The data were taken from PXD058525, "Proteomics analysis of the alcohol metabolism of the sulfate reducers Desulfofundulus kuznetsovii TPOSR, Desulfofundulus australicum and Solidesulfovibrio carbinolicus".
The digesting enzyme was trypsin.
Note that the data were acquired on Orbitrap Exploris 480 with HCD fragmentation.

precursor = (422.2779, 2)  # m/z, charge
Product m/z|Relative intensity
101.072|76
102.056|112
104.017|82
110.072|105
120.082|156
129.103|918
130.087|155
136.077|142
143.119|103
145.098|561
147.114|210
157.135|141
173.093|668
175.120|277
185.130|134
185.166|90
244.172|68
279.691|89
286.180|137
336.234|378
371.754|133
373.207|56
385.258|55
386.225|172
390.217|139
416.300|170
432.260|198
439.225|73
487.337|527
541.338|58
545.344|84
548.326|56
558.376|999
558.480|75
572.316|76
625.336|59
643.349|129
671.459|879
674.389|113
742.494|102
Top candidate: TALAALKR (firm)
Modifications: none
Formula: C37H70N12O10
Theoretical neutral mass: 842.5338 Da
Error: +8.8 ppm
Explained intensity: 61%
Source protein: Spore protein YkvP/CgeB glycosyl transferase-like domain-containing protein (C3Y92_11330, A0A4P6HNY7)
Neutral mass: 842.541 Da
Order not fixed by the main ion series: none
What each peak is: 145.098: a2, 157.135: int AL-CO, 173.093: b2, 175.120: y1, 185.130: int AL, 244.172: y4^2, 279.691: y5^2, 286.180: b3, 336.234: y6^2, 371.754: y7^2, 416.300: y3, 487.337: y4, 541.338: b6, 558.376: y5, 671.459: y6, 742.494: y7